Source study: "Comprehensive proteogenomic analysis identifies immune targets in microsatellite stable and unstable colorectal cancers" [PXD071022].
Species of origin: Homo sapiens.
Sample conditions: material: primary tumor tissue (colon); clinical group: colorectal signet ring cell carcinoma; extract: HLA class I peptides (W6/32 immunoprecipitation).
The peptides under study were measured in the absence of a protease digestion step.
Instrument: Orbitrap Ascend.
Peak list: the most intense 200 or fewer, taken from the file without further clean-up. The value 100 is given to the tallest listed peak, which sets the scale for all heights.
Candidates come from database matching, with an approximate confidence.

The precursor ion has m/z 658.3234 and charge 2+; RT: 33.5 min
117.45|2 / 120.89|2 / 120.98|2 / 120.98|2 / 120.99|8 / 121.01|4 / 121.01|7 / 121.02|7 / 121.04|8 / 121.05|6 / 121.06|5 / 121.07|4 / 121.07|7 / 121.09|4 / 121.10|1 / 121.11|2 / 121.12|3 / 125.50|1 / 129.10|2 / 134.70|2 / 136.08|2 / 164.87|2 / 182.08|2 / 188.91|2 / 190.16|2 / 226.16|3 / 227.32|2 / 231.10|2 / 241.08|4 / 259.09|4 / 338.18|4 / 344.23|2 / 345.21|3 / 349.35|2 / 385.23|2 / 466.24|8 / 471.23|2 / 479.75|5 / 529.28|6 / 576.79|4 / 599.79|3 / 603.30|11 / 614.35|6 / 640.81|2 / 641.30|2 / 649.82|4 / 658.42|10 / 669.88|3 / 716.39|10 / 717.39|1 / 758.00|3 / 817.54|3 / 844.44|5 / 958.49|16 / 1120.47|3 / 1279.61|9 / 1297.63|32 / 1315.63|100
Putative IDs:
#1 EEVNQLHQRY: high
Mods: none; Calculated monoisotopic mass: 1314.6317 Da; Mass error: +0.4 ppm; Cleavages seen: 8 of 9; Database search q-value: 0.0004; From protein: 2-acylglycerol O-acyltransferase 2 (MOGAT2, Q3SYC2); Species: Homo sapiens; Precursor neutral mass: 1314.632 Da; Order taken from the database: none
Peak labels: 182.08 (y1+ +Y), 338.18 (y2+ +R), 466.24 (y3+ +Q), 603.30 (y4+ +H), 716.39 (y5+ +L), 844.44 (y6+ +Q), 958.49 (y7+ +N), 479.75 (y7++), 529.28 (y8++ +V), 259.09 (b2+ +EE), 241.08 (b2-H2O+), 231.10 (a2+), 649.82 (p-NH3++), 1315.63 (p+), 136.08 (imm(Y)), 717.39 (y5+ isotope)